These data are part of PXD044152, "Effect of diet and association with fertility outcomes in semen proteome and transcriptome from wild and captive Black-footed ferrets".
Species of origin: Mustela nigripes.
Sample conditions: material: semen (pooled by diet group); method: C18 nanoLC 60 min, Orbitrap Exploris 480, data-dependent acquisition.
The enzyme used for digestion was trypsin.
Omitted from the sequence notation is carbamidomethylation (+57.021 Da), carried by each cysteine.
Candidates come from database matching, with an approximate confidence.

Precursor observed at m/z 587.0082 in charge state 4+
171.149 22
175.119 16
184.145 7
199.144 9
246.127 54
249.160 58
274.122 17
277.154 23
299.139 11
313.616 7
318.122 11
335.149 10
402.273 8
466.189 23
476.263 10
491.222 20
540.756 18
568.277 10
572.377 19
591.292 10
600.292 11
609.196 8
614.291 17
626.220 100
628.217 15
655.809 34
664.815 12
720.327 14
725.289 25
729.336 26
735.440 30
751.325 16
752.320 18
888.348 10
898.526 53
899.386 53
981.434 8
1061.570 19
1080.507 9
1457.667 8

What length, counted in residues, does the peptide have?
The peptide is 19 residues long.

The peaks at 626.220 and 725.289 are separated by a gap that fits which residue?
The gap comes to 99.069. The residue that fits is valine (V), residue mass 99.068.

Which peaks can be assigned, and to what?
y1 +R at 175.119, y2 +C at 335.149, y3 +M at 466.189, y4 +C at 626.220, y4^2 at 313.616, y5 +V at 725.289, y6 +Y at 888.348, b2 +VV at 199.144, b9 at 981.434, b9^2 at 491.222, b10 +V at 1080.507, b10^2 at 540.756, b11^2 +F at 614.291, b12^2 +T at 664.815, b13 +E at 1457.667, b13^2 at 729.336, y2-NH3 at 318.122, y4-NH3 at 609.196, b12-H2O^2 at 655.809, b13-H2O^2 at 720.327, a2 at 171.149

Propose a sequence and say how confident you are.
VVDDSHRGDVFTEYVCMCR [99%]
Probably mixed in: IYYYAVAIAK (2+, m/z 587.83): b2 at 277.154, y4 at 402.273, y6 at 572.377, y7 at 735.440, y9 at 1061.570